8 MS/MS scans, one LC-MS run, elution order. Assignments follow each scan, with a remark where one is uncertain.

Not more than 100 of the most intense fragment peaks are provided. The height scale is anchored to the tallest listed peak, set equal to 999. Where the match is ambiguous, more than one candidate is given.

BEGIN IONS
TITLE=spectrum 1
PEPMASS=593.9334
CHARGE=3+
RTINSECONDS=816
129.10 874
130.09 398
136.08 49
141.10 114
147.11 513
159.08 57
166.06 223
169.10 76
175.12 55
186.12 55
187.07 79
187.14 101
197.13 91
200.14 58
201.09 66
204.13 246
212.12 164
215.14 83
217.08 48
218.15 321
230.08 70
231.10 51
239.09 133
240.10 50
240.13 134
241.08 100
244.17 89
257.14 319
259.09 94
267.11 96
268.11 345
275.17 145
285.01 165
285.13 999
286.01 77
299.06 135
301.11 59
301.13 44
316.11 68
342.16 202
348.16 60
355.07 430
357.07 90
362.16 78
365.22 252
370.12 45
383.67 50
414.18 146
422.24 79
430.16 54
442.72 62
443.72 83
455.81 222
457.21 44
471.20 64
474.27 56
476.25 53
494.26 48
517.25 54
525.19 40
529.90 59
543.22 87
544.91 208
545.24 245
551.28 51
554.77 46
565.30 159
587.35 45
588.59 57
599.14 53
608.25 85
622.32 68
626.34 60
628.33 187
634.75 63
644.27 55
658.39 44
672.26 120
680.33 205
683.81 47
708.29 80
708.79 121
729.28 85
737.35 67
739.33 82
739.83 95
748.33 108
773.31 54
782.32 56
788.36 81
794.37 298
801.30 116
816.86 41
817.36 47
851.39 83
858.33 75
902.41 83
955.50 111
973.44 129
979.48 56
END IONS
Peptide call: FHEEEEK(cam)NDAEFAK
Conf.: 0.70
Precursor neutral mass: 1778.778 Da
Peaks accounted for: 129.10 = y1-H2O, 130.09 = y1-NH3, 147.11 = y1, 200.14 = y2-H2O, 218.15 = y2, 257.14 = a2, 285.13 = b2, 301.11 = int(NDA), 316.11 = int(DAE), 348.16 = int(AEF), 365.22 = y3, 414.18 = b3, 430.16 = int(NDAE), 476.25 = y4-H2O, 494.26 = y4, 525.19 = int(HEEE), 543.22 = b4, 544.91 = y13+++, 545.24 = y13+++ isotope, 554.77 = y9++, 565.30 = y5, 608.25 = b9++, 644.27 = a5, 672.26 = b5, 680.33 = y6, 683.81 = y11++, 708.29 = b11++, 708.79 = b11++ isotope, 739.33 = y12-H2O++, 739.83 = y12-H2O++ isotope, 748.33 = y12++, 773.31 = b12-NH3++, 794.37 = y7, 801.30 = b6, 816.86 = y13++, 817.36 = y13++ isotope, 979.48 = y8

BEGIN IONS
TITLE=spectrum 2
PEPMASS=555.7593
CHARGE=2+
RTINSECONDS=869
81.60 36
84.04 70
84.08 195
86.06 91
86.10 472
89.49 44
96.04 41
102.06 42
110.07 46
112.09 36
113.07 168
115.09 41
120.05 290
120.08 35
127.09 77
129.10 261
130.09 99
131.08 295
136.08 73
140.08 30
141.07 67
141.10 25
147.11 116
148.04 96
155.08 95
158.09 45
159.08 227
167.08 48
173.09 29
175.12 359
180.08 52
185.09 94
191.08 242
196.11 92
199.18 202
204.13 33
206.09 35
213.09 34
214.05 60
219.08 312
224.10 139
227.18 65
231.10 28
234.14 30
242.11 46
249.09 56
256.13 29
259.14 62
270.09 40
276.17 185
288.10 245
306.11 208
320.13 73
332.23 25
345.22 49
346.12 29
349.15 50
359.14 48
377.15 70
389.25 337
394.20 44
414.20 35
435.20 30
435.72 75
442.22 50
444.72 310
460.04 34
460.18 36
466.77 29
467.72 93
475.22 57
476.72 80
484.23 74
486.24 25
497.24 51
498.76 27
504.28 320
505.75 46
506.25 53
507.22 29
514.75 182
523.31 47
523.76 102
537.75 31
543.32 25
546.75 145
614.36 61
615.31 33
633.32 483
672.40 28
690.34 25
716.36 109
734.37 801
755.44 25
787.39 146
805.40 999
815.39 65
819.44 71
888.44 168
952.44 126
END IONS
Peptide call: GTM(ox)ATQ(deam)DLTR
Conf.: 0.99
Modifications: oxidation on M3 and deamidation on Q6; Monoisotopic mass: 1109.5023 Da; Mass error: +1.6 ppm; Explained intensity: 66%; Protein match: Membrane protease subunit, stomatin/prohibitin family, contains C-terminal Zn-ribbon domain (Cthe_1756, A3DG98); Precursor neutral mass: 1109.504 Da; Residues the ladder does not order: G1-T2
Peaks accounted for: 86.10 = imm. L/I, 112.09 = imm. R-NH3, 131.08 = a2, 141.07 = b2-H2O, 155.08 = int(AT-H2O), 158.09 = y1-NH3, 159.08 = b2, 173.09 = int(AT), 175.12 = y1, 191.08 = int(M(ox)A-CO), 213.09 = int(TQ(deam)-H2O), 219.08 = int(M(ox)A), 231.10 = int(TQ(deam)), 242.11 = b3-CH4SO, 249.09 = int(TM(ox)), 259.14 = y2-NH3, 276.17 = y2, 288.10 = b3-H2O, 306.11 = b3, 320.13 = int(TM(ox)A), 346.12 = int(TQ(deam)D), 349.15 = a4, 359.14 = b4-H2O, 377.15 = b4, 389.25 = y3, 394.20 = y7-H2O++, 414.20 = b5-CH4SO, 444.72 = y8-CH4SO++, 460.18 = b5-H2O, 467.72 = y8-H2O++, 476.72 = y8++, 504.28 = y4, 523.76 = precursor-CH4SO++, 546.75 = precursor-H2O++, 615.31 = y5-H2O, 633.32 = y5, 716.36 = y6-H2O, 734.37 = y6, 787.39 = y7-H2O, 805.40 = y7, 888.44 = y8-CH4SO, 952.44 = y8

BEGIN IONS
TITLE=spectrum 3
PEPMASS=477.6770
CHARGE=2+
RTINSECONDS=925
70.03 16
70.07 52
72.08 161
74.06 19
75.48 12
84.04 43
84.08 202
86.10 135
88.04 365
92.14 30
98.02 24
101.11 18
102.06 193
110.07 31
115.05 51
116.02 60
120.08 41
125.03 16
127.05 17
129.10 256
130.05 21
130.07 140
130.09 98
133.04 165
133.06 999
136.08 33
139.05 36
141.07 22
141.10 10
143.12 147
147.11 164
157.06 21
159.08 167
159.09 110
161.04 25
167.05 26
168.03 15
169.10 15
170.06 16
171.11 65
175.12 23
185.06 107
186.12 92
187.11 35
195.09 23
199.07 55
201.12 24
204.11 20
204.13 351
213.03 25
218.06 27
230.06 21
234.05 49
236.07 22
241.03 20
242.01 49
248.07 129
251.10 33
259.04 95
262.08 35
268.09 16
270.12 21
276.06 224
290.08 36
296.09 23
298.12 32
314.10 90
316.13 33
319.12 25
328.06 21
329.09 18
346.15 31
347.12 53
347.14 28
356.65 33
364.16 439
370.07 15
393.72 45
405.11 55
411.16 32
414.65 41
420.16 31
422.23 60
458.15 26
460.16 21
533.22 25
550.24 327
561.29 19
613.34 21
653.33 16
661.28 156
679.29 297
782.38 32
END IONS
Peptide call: unidentified
Precursor neutral mass: 953.339 Da

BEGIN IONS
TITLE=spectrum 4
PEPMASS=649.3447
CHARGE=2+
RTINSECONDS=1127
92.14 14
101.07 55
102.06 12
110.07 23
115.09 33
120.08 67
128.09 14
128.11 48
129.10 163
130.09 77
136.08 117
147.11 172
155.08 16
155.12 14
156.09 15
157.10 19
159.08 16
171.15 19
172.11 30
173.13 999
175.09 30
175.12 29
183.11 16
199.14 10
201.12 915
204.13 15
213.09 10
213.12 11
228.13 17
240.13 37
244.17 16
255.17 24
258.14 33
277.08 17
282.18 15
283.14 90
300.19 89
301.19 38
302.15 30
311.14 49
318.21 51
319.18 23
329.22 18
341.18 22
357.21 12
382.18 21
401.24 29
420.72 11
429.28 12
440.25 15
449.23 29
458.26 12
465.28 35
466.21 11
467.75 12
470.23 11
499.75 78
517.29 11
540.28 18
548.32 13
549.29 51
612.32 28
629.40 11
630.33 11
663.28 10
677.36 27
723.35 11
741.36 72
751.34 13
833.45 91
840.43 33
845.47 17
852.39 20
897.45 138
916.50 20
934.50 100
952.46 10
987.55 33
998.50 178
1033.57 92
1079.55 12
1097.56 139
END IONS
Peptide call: YFAASQ(deam)SLKPGK
Conf.: 0.90
Modifications: deamidation on Q6; Monoisotopic mass: 1296.6714 Da; Mass error: +2.7 ppm; Explained intensity: 18%; Protein match: Extracellular solute-binding protein family 1 (Cst_c26520, L7VS50); Precursor neutral mass: 1296.675 Da; Residues the ladder does not order: Y1-F2, S5-Q6, S7-L8
Peaks accounted for: 120.08 = imm. F, 129.10 = y1-H2O, 130.09 = y1-NH3, 136.08 = imm. Y, 147.11 = y1, 204.13 = y2, 283.14 = a2, 301.19 = y3, 311.14 = b2, 382.18 = b3, 429.28 = y4, 629.40 = y6, 845.47 = y8, 916.50 = y9, 987.55 = y10

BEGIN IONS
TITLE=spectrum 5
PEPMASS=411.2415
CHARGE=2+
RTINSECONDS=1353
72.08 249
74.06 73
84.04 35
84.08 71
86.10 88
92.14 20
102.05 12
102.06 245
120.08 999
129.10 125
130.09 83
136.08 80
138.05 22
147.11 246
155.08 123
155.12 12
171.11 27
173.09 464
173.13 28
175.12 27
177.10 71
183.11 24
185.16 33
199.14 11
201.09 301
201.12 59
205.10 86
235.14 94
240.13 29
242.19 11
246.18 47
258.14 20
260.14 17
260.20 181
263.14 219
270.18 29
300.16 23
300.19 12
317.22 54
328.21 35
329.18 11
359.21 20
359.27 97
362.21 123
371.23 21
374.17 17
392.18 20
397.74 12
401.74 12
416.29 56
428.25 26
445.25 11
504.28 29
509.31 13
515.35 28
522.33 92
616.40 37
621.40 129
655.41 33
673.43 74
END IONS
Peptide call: AQ(deam)VYVLK
Conf.: 0.99
Modifications: deamidation on Q2; Monoisotopic mass: 820.4695 Da; Mass error: -1.2 ppm; Explained intensity: 45%; Protein match: Elongation factor Tu (tuf, B5Y989); Precursor neutral mass: 820.468 Da; Residues the ladder does not order: A1-Q2
Peaks accounted for: 72.08 = imm. V, 84.08 = imm. K-NH3, 86.10 = imm. L/I, 129.10 = y1-H2O, 130.09 = y1-NH3, 136.08 = imm. Y, 147.11 = y1, 173.09 = a2, 201.09 = b2, 242.19 = y2-H2O, 260.20 = y2, 300.16 = b3, 359.27 = y3, 362.21 = int(VYV), 392.18 = int(Q(deam)VY), 522.33 = y4, 621.40 = y5

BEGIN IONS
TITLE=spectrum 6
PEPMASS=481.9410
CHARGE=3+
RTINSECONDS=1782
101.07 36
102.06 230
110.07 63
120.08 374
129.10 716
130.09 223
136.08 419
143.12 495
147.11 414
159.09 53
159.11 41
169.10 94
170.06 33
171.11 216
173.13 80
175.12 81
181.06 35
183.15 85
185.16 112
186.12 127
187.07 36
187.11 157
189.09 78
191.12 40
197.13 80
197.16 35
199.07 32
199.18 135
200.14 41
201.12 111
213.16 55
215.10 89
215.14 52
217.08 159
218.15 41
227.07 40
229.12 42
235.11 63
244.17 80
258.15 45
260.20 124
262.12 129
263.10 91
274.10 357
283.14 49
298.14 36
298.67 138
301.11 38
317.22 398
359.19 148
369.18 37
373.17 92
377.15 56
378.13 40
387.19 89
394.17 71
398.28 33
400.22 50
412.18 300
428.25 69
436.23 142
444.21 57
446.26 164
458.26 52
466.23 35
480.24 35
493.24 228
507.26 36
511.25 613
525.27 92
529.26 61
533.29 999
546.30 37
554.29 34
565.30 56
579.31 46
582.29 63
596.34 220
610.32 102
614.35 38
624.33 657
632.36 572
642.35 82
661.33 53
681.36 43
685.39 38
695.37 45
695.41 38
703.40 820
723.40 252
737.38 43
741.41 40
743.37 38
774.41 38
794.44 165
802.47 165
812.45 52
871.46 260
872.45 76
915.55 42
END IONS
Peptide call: EN(deam)GKVIVAVSEGIK
Conf.: 0.95
Modifications: deamidation on N2; Monoisotopic mass: 1442.7981 Da; Mass error: +2.2 ppm; Explained intensity: 66%; Protein match: Pyrophosphate--fructose 6-phosphate 1-phosphotransferase (pfp, A3DCA6); Precursor neutral mass: 1442.801 Da; Residues the ladder does not order: E1-V5
Peaks accounted for: 102.06 = a1, 129.10 = y1-H2O, 130.09 = y1-NH3, 143.12 = int(VA-CO), 147.11 = y1, 159.11 = y3++, 169.10 = int(VS-H2O), 171.11 = int(VA), 185.16 = int(VI-CO), 186.12 = int(GK), 187.07 = int(EG), 187.11 = int(VS), 213.16 = int(VI), 217.08 = a2, 227.07 = b2-H2O, 258.15 = y5-H2O++, 260.20 = y2, 274.10 = a3, 317.22 = y3, 373.17 = int(VSEG), 387.19 = int(AVSE), 398.28 = int(GKVI), 400.22 = int(N(deam)GKV), 412.18 = b4-H2O, 428.25 = y4-H2O, 446.26 = y4, 511.25 = b5-H2O, 529.26 = b5, 533.29 = y5, 614.35 = y6-H2O, 624.33 = b6-H2O, 632.36 = y6, 642.35 = b6, 685.39 = y7-H2O, 703.40 = y7, 723.40 = b7-H2O, 741.41 = b7, 794.44 = b8-H2O, 802.47 = y8, 812.45 = b8, 915.55 = y9

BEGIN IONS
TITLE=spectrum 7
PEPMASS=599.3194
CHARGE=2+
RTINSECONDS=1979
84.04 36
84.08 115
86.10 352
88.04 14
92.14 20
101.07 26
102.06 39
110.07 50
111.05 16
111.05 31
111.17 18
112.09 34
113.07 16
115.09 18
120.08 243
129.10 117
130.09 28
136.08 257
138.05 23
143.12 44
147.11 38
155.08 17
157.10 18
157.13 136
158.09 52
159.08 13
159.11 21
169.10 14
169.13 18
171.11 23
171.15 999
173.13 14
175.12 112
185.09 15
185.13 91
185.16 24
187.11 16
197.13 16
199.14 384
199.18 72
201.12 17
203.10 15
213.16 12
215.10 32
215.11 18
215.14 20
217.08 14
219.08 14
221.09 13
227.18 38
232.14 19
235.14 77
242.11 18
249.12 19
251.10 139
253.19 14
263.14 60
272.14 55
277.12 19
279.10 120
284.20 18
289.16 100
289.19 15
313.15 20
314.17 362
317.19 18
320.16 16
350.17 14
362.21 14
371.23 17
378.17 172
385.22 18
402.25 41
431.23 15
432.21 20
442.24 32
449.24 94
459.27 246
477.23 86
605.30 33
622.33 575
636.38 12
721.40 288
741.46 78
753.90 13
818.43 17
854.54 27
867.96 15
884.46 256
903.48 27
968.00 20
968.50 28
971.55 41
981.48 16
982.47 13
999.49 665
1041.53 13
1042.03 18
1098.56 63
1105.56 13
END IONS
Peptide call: VVN(deam)YVYGLGGR
Conf.: 0.99
Modifications: deamidation on N3; Monoisotopic mass: 1196.6190 Da; Mass error: +4.4 ppm; Explained intensity: 74%; Protein match: Pyruvate synthase subunit PorA (porA, F4LRY4); Precursor neutral mass: 1196.624 Da; Residues the ladder does not order: none
Peaks accounted for: 86.10 = imm. L/I, 112.09 = imm. R-NH3, 136.08 = imm. Y, 143.12 = int(GL-CO), 158.09 = y1-NH3, 171.11 = int(GL), 171.15 = a2, 175.12 = y1, 187.11 = int(VN(deam)-CO), 199.14 = b2, 215.10 = int(VN(deam)), 215.11 = y2-NH3, 221.09 = int(YG), 232.14 = y2, 235.14 = int(YV-CO), 251.10 = int(N(deam)Y-CO), 263.14 = int(YV), 272.14 = y3-NH3, 279.10 = int(N(deam)Y), 289.16 = y3, 314.17 = b3, 320.16 = int(VYG), 378.17 = int(VN(deam)Y), 385.22 = y4-NH3, 402.25 = y4, 442.24 = y5-NH3, 449.24 = a4, 459.27 = y5, 477.23 = b4, 605.30 = y6-NH3, 622.33 = y6, 721.40 = y7, 884.46 = y8, 999.49 = y9, 1098.56 = y10

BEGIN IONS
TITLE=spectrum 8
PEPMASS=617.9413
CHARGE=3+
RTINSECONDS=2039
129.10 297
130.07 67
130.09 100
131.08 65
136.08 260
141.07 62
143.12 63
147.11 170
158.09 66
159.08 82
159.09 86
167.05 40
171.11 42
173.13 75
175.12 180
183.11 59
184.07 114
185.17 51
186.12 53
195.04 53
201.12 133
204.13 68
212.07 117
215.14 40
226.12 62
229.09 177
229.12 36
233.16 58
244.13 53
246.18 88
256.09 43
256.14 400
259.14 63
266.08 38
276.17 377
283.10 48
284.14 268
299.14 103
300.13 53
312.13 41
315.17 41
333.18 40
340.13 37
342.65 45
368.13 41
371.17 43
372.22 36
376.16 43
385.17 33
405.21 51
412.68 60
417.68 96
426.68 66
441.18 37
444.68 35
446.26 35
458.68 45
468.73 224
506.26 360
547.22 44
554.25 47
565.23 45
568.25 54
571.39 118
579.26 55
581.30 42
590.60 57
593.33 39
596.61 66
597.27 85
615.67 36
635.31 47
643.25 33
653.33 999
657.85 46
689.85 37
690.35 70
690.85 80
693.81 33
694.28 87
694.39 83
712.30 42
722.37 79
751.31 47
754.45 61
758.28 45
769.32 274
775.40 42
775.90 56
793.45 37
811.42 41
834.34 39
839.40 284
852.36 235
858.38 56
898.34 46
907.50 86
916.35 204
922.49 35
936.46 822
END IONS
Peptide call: GTDKM(diox)FGM(ox)PWFTETR
Conf.: 0.90
Modifications: dioxidation on M5 and oxidation on M8; Monoisotopic mass: 1850.7968 Da; Mass error: +2.9 ppm; Explained intensity: 56%; Protein match: Extracellular solute-binding protein family 1 (Cthe_1020, A3DE73); Precursor neutral mass: 1850.802 Da; Residues the ladder does not order: G1-T2, D3-M5
Peaks accounted for: 131.08 = a2, 141.07 = b2-H2O, 158.09 = y1-NH3, 159.08 = b2, 159.09 = imm. W, 175.12 = y1, 244.13 = int(DK), 256.09 = b3-H2O, 256.14 = int(PW-CO), 259.14 = y2-NH3, 276.17 = y2, 284.14 = int(PW), 368.13 = int(M(diox)FG), 376.16 = b7-H2O++, 385.17 = b7++, 405.21 = y3, 458.68 = b8++, 468.73 = y7++, 506.26 = y4, 547.22 = b5-H2O, 565.23 = b5, 596.61 = precursor-CH4SO+++, 635.31 = y5-H2O, 653.33 = y5, 694.28 = b6-H2O, 712.30 = b6, 751.31 = b7-H2O, 769.32 = b7, 839.40 = y6, 852.36 = b8-CH4SO, 898.34 = b8-H2O, 916.35 = b8, 936.46 = y7

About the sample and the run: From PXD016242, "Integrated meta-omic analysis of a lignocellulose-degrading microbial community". Sample conditions: organism: SEM1b microbial consortium (Ruminiclostridium thermocellum, Coprothermobacter proteolyticus, Methanothermobacter thermautotrophicus and others); material: cells from culture; medium: spruce cellulose medium; time: 23 h. Peptides were produced with trypsin as the protease. Fragmentation: HCD; instrument: Q Exactive.